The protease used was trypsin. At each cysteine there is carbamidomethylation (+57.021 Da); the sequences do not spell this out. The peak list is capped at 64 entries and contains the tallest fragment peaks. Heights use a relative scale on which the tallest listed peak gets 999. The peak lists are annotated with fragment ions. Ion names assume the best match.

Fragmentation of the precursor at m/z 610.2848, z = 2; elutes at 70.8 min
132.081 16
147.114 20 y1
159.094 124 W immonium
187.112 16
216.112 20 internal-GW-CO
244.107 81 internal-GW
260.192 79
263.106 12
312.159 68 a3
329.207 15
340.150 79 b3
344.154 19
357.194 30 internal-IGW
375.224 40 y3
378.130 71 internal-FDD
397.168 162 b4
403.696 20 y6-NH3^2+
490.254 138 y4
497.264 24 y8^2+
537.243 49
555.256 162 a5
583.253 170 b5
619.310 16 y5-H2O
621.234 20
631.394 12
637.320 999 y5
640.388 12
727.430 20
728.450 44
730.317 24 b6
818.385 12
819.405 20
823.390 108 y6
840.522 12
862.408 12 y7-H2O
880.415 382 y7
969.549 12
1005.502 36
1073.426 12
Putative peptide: [Gln->pyro-Glu]-QDIGWFDDLK
Confidence in the match: 99%
PTMs: cyclisation to pyroglutamate on the N-terminus
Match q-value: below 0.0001
Order not fixed by the main ion series: Q1-D2, D8-L9